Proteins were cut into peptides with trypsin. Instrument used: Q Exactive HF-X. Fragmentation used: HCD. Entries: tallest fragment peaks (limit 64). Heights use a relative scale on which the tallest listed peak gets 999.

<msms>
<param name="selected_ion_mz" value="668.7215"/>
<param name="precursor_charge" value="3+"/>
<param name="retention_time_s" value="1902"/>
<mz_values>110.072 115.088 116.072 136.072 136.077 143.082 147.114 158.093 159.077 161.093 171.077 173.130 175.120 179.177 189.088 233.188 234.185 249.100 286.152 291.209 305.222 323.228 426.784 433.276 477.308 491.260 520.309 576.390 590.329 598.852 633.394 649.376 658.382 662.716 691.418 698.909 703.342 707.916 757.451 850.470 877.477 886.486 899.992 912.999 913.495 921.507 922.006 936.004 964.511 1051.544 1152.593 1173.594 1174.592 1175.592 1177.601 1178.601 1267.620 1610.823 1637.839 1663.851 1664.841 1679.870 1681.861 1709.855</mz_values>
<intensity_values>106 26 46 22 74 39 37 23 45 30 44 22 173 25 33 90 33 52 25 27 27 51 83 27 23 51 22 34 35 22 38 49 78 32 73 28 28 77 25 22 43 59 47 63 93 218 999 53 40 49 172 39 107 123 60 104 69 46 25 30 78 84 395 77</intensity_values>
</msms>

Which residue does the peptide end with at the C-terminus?
Residue: arginine (R).

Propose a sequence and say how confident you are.
(tmtpro)-K(tmtpro)DTSSSTVVSTQR
Certainty: 99%
Runners-up: none in contention

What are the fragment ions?
ion	m/z
y1	175.120
y4	491.260
y5	590.329
y8	877.477
y9	964.511
y10	1051.544
y11	1152.593
y12	1267.620
b7^2	658.382
b8^2	707.916
b9^2	757.451
y1-NH3	158.093
y2-NH3	286.152
b6-H2O^2	598.852
b7-H2O^2	649.376
b8-H2O^2	698.909
p-H2O^3	662.716

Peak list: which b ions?
b7, b8 and b9.

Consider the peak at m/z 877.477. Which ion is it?
What appears at m/z 877.477 is y8, namely the last 8 residues (STVVSTQR), charge 1+.